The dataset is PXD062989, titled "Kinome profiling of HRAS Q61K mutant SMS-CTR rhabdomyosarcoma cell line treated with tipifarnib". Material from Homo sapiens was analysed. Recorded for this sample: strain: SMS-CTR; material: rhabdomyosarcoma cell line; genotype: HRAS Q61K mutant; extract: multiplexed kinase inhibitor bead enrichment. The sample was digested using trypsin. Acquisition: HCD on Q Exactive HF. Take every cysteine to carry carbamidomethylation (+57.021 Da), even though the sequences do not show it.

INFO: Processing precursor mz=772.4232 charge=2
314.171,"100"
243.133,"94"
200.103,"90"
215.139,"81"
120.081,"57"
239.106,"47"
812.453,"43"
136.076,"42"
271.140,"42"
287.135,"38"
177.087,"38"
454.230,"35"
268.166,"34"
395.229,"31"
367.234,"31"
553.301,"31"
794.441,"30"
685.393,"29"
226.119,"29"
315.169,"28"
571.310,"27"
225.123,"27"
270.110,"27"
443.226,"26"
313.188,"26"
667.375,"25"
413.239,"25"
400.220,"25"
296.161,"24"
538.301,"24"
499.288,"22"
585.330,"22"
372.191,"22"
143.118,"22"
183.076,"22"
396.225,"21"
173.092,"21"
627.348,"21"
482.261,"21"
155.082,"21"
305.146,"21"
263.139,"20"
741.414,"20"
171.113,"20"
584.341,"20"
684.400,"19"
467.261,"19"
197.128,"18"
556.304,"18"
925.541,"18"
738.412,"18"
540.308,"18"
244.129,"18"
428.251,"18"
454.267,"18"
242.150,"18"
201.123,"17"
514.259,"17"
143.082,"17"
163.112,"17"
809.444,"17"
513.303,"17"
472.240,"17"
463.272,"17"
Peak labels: y_2 +AS = 177.09, y_3 +Q = 305.15, b_2 +EL = 243.13, b_3 +A = 314.17, b_4 +V = 413.24, b_6 +SA = 571.31, b_7 +L = 684.40, b_8 +G = 741.41, b_9 +A = 812.45, b_10 +I = 925.54, y_3-H2O = 287.14, b_2-H2O = 225.12, b_3-H2O = 296.16, b_4-H2O = 395.23, b_5-H2O = 482.26, b_6-H2O = 553.30, b_9-H2O = 794.44, a_2 = 215.14, int(ATA-H2O) = 226.12, int(ALG) = 242.15, int(ATA) = 244.13, int(AAQ) = 271.14, int(ALGA) = 313.19, int(ATAA) = 315.17, int(TAAQ) = 372.19
Suggested sequence: ELAVSALGAIATAAQAS [99%]
Mods: none | Calculated monoisotopic mass: 1542.8253 Da | Bonds covered: 10 of 16 | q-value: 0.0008 | Organism: Homo sapiens | Stretches of unproven order: E1-L2, S5-A6, A11-A14, A16-S17